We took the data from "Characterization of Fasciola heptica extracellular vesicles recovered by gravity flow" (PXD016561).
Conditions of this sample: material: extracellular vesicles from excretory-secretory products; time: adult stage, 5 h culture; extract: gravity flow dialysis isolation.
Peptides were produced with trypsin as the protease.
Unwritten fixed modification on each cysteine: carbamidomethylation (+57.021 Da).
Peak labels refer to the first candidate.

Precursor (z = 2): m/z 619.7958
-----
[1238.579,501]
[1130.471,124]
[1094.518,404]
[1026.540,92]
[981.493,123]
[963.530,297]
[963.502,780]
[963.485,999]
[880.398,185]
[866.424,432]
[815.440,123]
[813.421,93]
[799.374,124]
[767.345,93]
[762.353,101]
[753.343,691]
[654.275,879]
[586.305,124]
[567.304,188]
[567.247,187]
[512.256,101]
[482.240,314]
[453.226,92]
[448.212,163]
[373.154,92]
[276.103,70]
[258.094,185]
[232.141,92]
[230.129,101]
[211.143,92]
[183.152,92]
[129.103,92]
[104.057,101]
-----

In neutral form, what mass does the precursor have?
From (m/z − 1.00728) × 2 we get 1237.577 Da.

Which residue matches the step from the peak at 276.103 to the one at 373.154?
Observed difference: 97.051. Matching residue: proline (P). Residue mass: 97.053.

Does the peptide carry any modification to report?
No modification to report.

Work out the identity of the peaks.
963.485 [y9], 654.275 [y6], 753.343 [y7], 1238.579 [parent], 866.424 [y8], 1094.518 [y10], 482.240 [y9^2], 567.304 [b6-18], 567.247 [y5], 258.094 [b3-18], 211.143 [int PL], 232.141 [y2], 373.154 [b4], 276.103 [b3]

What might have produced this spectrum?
{"GSMPLVSDGYGR": "very high, 99%"}

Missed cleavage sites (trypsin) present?
The peptide contains none.

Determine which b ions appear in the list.
b3 and b4.

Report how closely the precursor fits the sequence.
m/z (calc) = 619.7953; error = +0.7 ppm.